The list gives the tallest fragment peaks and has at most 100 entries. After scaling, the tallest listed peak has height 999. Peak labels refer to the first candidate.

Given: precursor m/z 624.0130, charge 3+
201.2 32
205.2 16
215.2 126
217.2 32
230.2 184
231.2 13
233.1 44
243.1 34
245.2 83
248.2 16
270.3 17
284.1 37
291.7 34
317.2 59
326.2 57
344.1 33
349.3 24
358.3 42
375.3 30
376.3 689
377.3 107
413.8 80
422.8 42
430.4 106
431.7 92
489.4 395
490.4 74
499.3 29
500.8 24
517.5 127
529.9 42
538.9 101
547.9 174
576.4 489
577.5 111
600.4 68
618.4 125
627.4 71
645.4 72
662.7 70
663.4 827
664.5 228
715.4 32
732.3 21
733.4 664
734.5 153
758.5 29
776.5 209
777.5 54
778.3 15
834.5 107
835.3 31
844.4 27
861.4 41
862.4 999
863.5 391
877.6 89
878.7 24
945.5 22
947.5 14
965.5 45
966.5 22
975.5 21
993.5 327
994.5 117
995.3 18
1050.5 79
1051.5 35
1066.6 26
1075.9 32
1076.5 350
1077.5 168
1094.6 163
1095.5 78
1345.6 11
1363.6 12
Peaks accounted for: y(1) 376.3, y(2) 489.4, y(2)++ 245.2, y(3) 576.4, y(4) 663.4, y(5) 776.5, y(6) 877.6, b(1) 317.2, b(2) 430.4, b(3) 517.5, b(4) 618.4, b(5) 733.4, b(6) 862.4, b(6)++ 431.7, b(7) 993.5, b(8) 1094.6, b(8)++ 547.9, y(1)-H2O 358.3, y(4)-H2O 645.4, y(5)-H2O 758.5, b(3)-H2O 499.3, b(4)-H2O 600.4, b(5)-H2O 715.4, b(6)-H2O 844.4, b(6)-H2O++ 422.8, b(7)-H2O 975.5, b(8)-H2O 1076.5, b(8)-H2O++ 538.9, a(6) 834.5, y(1) M+1 377.3, y(2) M+1 490.4, y(3) M+1 577.5, y(4) M+1 664.5, b(5) M+1 734.5, b(6) M+1 863.5, y(6) M+1 878.7, b(7) M+1 994.5, b(8)-H2O M+1 1077.5, b(8) M+1 1095.5
Best hit: [+229.1629]-SLSTDEMTLSSLK[+229.1629] (99%)
PTMs: a TMT 6/10/11-plex tag on the N-terminus and a TMT 6/10/11-plex tag on K13
Matched intensity: 84%
Bond coverage: 12 of 12
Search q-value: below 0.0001
Organism: Mus musculus
Order not fixed by the main ion series: none

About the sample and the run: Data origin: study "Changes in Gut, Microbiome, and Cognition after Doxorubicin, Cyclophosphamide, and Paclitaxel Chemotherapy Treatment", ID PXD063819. The sample derives from Mus musculus. The peptides come from proteins digested with trypsin. Acquired on Orbitrap Eclipse. The fragment scans are low resolution (about ±0.5 m/z).